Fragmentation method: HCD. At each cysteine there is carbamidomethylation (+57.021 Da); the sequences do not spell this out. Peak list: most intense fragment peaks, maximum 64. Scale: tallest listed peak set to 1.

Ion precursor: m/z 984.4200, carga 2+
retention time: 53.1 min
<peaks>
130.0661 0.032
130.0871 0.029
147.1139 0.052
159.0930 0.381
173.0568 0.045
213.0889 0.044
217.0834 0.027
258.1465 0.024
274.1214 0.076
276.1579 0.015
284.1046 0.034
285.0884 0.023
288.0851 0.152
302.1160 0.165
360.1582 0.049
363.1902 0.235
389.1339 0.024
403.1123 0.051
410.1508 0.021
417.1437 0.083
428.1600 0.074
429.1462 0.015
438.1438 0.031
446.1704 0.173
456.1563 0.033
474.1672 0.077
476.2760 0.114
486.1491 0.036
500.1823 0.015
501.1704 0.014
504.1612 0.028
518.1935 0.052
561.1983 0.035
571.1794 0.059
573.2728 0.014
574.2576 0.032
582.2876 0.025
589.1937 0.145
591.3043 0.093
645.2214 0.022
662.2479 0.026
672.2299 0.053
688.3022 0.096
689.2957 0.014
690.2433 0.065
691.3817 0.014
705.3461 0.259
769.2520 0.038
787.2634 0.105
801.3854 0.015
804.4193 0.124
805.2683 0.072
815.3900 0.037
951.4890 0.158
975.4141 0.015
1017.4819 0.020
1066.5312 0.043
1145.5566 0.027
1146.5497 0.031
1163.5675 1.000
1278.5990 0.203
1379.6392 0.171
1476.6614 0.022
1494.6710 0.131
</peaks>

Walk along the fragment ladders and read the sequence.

Neutral mass 1966.825 Da (precursor m/z 984.4200, 2+).

y ladder (C-terminus first), start = water + proton (19.018):
y1 147.1139: +128.0961 = K
y2 276.1579: +129.0440 = E
y3 363.1902: +87.0323 = S
y4 476.2760: +113.0858 = L/I
y5 591.3043: +115.0283 = D
y6 705.3461: +114.0418 = N
y7 804.4193: +99.0732 = V
y8 951.4890: +147.0697 = F
y10 1163.5675: +212.0785 = a gap consistent with D + P
y11 1278.5990: +115.0315 = D
y12 1379.6392: +101.0402 = T
y13 1494.6710: +115.0318 = D
MH+ - last y ion: 473.16 = unidentified residues

Start at 1.007 (a proton) and follow the b series from the N-terminus:
b2 173.0568: +172.0495 = a gap consistent with D + G
b3 288.0851: +115.0283 = D
b4 474.1672: +186.0821 = W
b5 589.1937: +115.0265 = D
b6 690.2433: +101.0496 = T
b7 805.2683: +115.0250 = D

That gives [172.0495 Da]DWDTD[212.0785 Da]FVNDLSEK; these steps do not settle the rest. I and L are not distinguished.

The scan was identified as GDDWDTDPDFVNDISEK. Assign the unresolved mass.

172.0495: GD, 172.048 by calculation
212.0785: PD, 212.080 by calculation
Its calculated mass is 1966.807 Da, and the precursor gives 1966.825.

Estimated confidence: 0.99
Peak identities: 130.0871 y1-NH3; 147.1139 y1; 159.0930 imm W; 173.0568 b2; 213.0889 int(DP); 217.0834 int(DT); 258.1465 y2-H2O; 274.1214 int(DW-CO); 276.1579 y2; 288.0851 b3; 302.1160 int(DW); 360.1582 int(PDF); 363.1902 y3; 417.1437 int(DDW); 446.1704 a4; 456.1563 b4-H2O; 474.1672 b4; 476.2760 y4; 518.1935 int(DWDT); 561.1983 a5; 571.1794 b5-H2O; 573.2728 int(PDFVN); 582.2876 y10^2; 589.1937 b5; 591.3043 y5; 662.2479 a6; 672.2299 b6-H2O; 688.3022 int(PDFVND); 690.2433 b6; 705.3461 y6; 787.2634 b7-H2O; 804.4193 y7; 805.2683 b7; 951.4890 y8; 975.4141 p-H2O^2; 1145.5566 y10-H2O; 1146.5497 y10-NH3; 1163.5675 y10; 1278.5990 y11; 1379.6392 y12; 1476.6614 y13-H2O; 1494.6710 y13